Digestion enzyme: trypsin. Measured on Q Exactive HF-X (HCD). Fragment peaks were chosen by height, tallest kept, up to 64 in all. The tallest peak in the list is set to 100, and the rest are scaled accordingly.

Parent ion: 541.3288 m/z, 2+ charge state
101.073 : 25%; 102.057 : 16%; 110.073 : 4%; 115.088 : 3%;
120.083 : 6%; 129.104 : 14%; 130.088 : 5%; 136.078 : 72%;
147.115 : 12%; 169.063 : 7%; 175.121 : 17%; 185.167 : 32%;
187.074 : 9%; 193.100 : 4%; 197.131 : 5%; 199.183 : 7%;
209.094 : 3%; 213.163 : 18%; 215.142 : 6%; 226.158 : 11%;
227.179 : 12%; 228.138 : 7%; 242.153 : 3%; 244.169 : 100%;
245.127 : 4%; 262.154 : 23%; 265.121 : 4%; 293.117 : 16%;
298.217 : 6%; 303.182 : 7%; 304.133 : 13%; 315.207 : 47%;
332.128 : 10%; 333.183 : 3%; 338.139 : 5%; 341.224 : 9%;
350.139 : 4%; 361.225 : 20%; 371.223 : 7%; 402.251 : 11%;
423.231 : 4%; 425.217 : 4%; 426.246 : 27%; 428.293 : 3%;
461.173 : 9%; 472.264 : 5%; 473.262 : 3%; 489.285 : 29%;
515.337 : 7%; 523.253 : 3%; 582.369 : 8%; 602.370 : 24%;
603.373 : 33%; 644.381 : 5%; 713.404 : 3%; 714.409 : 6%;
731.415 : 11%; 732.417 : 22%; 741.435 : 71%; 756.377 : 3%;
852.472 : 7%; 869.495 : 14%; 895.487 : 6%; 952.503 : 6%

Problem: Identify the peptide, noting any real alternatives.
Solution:
  IVQPEIVQR (prob. 99%)

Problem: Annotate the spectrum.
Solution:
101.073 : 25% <imm. Q>; 102.057 : 16% <imm. E>; 110.073 : 4% <?>; 115.088 : 3% <?>;
120.083 : 6% <?>; 129.104 : 14% <?>; 130.088 : 5% <?>; 136.078 : 72% <?>;
147.115 : 12% <?>; 169.063 : 7% <?>; 175.121 : 17% <y1>; 185.167 : 32% <a2>;
187.074 : 9% <?>; 193.100 : 4% <?>; 197.131 : 5% <?>; 199.183 : 7% <?>;
209.094 : 3% <?>; 213.163 : 18% <b2>; 215.142 : 6% <?>; 226.158 : 11% <?>;
227.179 : 12% <?>; 228.138 : 7% <?>; 242.153 : 3% <?>; 244.169 : 100% <?>;
245.127 : 4% <?>; 262.154 : 23% <?>; 265.121 : 4% <?>; 293.117 : 16% <?>;
298.217 : 6% <?>; 303.182 : 7% <y2>; 304.133 : 13% <?>; 315.207 : 47% <?>;
332.128 : 10% <?>; 333.183 : 3% <?>; 338.139 : 5% <?>; 341.224 : 9% <b3>;
350.139 : 4% <?>; 361.225 : 20% <?>; 371.223 : 7% <y6^2>; 402.251 : 11% <y3>;
423.231 : 4% <?>; 425.217 : 4% <?>; 426.246 : 27% <y7-H2O^2>; 428.293 : 3% <?>;
461.173 : 9% <?>; 472.264 : 5% <?>; 473.262 : 3% <?>; 489.285 : 29% <?>;
515.337 : 7% <y4>; 523.253 : 3% <?>; 582.369 : 8% <?>; 602.370 : 24% <?>;
603.373 : 33% <?>; 644.381 : 5% <y5>; 713.404 : 3% <?>; 714.409 : 6% <?>;
731.415 : 11% <?>; 732.417 : 22% <?>; 741.435 : 71% <y6>; 756.377 : 3% <?>;
852.472 : 7% <y7-NH3>; 869.495 : 14% <y7>; 895.487 : 6% <?>; 952.503 : 6% <?>

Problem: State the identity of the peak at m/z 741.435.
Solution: You are looking at y6 at m/z 741.435, which corresponds to the last 6 residues (PEIVQR), charge 1+.

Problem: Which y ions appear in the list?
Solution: y1, y2, y3, y4, y5, y6 and y7.

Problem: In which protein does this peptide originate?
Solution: Metalloregulator ArsR/SmtB family transcription factor (RAK27_07740, A0AAW9K5N7, Carnobacterium maltaromaticum), residues 7 to 15.